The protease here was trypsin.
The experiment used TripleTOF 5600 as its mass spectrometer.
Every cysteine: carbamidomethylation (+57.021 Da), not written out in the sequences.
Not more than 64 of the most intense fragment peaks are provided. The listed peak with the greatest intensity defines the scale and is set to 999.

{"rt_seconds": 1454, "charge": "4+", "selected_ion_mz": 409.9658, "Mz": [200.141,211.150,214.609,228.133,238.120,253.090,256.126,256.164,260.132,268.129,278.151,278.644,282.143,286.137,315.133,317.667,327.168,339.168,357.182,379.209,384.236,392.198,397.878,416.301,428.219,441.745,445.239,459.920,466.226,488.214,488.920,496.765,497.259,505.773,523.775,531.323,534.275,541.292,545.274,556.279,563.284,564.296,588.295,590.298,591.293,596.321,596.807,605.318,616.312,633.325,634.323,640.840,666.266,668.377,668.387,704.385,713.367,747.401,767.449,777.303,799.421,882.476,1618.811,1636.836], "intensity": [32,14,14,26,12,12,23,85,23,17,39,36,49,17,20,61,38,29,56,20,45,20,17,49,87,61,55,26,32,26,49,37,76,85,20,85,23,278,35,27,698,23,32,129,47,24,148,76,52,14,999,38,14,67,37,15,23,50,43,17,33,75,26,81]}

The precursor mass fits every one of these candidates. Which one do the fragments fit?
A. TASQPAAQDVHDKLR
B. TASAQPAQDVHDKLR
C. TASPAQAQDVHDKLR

Final answer: C, TASPAQAQDVHDKLR. Ion types: b and y; matched: 12 for A, 12 for B and 16 for C.

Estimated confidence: high, 99%
Fragment ions:
  541.29 y9++
  596.81 y10-NH3++
  428.22 b5
  531.32 y4
  505.77 y8++
  1636.84 p
  497.26 y8-NH3++
  605.32 y10++
  882.48 y7
  441.75 y7++
  357.18 b4
  488.92 y13+++
  416.30 y3
  384.24 y6++
  767.45 y6
  327.17 ASPA internal
  640.84 y11++
  668.39 y5
  496.77 y8-H2O++
  200.14 y3-NH3++
  339.17 b4-H2O
  556.28 b6
  459.92 y12+++
  596.32 y10-H2O++
  315.13 AQD internal